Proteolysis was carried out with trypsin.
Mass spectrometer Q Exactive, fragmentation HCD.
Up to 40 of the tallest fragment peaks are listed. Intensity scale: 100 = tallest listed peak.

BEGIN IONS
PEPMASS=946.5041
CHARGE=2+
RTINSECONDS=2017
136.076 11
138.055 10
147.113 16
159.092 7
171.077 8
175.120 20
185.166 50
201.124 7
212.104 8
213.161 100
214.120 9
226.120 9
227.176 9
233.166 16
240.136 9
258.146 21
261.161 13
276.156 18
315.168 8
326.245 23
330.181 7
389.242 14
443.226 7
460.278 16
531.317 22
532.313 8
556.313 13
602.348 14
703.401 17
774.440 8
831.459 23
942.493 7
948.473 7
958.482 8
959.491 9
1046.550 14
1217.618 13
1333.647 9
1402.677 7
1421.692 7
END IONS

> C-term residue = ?
K, that is, lysine.

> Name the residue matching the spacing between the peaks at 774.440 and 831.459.
Gap: 57.019 | Match: glycine (G) | Residue mass: 57.021

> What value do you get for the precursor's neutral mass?
1890.994 Da, found by subtracting 1.00728 from the m/z and multiplying the difference by 2.

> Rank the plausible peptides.
1. VLLFSDGNSQGATAAAIEK: near certain

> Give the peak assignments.
ion	m/z
b2	213.161
a2	185.166
b3	326.245
y9	831.459
y5	531.317
y2-H2O	258.146
y2	276.156
y7	703.401
y4	460.278
LF-CO internal	233.166
y1	147.113
y3	389.242
y6	602.348
y11	1046.550
LF internal	261.161
y13	1217.618
LL internal	227.176
AAA internal	214.120
y8	774.440
ATAA internal	315.168
y10-NH3	942.493

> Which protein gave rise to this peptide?
VWFA domain-containing protein (Col6a1, A0A286XF06, Cavia porcellus), residues 859 to 877.

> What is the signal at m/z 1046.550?
m/z 1046.550 corresponds to y11, i.e. the last 11 residues (SQGATAAAIEK), charge 1+.

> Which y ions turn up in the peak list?
y1, y2, y3, y4, y5, y6, y7, y8, y9, y11 and y13.